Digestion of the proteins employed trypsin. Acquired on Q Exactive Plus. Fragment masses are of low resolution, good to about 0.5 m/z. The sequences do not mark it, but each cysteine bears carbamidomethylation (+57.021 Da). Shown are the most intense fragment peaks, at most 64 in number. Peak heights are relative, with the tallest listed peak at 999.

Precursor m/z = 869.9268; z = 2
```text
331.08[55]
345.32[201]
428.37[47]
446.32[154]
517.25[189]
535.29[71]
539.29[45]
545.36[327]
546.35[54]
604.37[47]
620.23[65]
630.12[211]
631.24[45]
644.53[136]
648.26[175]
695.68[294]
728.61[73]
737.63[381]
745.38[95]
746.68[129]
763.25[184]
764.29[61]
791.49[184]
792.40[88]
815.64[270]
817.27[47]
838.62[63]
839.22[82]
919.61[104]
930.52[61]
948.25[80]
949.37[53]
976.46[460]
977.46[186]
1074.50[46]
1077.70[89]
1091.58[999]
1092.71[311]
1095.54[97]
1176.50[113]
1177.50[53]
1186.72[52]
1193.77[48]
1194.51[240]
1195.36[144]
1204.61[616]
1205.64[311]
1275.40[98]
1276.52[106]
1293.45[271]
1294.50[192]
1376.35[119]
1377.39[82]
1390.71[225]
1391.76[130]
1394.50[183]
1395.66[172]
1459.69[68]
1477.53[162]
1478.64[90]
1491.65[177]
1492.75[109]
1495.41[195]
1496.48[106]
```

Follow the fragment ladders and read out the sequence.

Neutral mass 1737.839 Da (precursor m/z 869.9268, 2+).

y series, C-terminal residue first, counted from water plus a proton (19.018):
y 345.32: +326.30 = perhaps Y + Y
y 446.32: +101.00 = T
y 545.36: +99.04 = V
y 644.53: +99.17 = V
y 791.49: +146.96 = F
y 919.61: +128.12 = K/Q
y 976.46: +56.85 = G
y 1091.58: +115.12 = D
y 1204.61: +113.03 = L/I
y 1390.71: +186.10 = W
y 1491.65: +100.94 = T
From: last y ion; to: whole peptide (MH+); difference: 247.20 = a gap, perhaps C(+57.02) + S

b series from the N-terminal end, starting value H+ (1.007):
b 535.29: +534.28 = residues left unassigned
b 648.26: +112.97 = L/I
b 763.25: +114.99 = D
b 948.25: +185.00 = a gap, perhaps A + N, or G + K/Q
b 1095.54: +147.29 = F
b 1194.51: +98.97 = V
b 1293.45: +98.94 = V
b 1394.50: +101.05 = T
b 1495.41: +100.91 = T
End of the b ladder to MH+ - H2O: 225.43 = a gap, perhaps K/Q + P

These steps get as far as (247.20 Da)TWLDG(K/Q)FVVTT(225.43 Da), leaving the gaps open. Each L may be isoleucine.

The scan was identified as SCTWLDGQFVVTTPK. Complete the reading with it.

SC[Carbamidomethyl] weighs 247.063, for the gap of 247.20.
PK weighs 225.148, for the gap of 225.43.
The peptide's calculated mass is 1737.840 Da.

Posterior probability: 99%
Peak labels:
345.32: y(3)
446.32: y(4)
545.36: y(5)
644.53: y(6)
791.49: y(7)
919.61: y(8)
976.46: y(9)
1091.58: y(10)
1204.61: y(11)
1390.71: y(12)
1491.65: y(13)
746.68: y(13) 2+
535.29: b(4)
648.26: b(5)
763.25: b(6)
948.25: b(8)
1095.54: b(9)
1194.51: b(10)
1293.45: b(11)
1394.50: b(12)
1495.41: b(13)
428.37: y(4)-H2O
1074.50: y(10)-NH3
1186.72: y(11)-H2O
737.63: y(13)-H2O 2+
331.08: b(3)-H2O
517.25: b(4)-H2O
630.12: b(5)-H2O
745.38: b(6)-H2O
930.52: b(8)-H2O
1176.50: b(10)-H2O
1276.52: b(11)-NH3
1477.53: b(13)-H2O
620.23: a(5)
631.24: b(5)-H2O isotope
764.29: b(6) isotope
792.40: y(7) isotope
949.37: b(8) isotope
977.46: y(9) isotope
1092.71: y(10) isotope
1195.36: b(10) isotope
1205.64: y(11) isotope
1294.50: b(11) isotope
1391.76: y(12) isotope
1395.66: b(12) isotope
1492.75: y(13) isotope
1496.48: b(13) isotope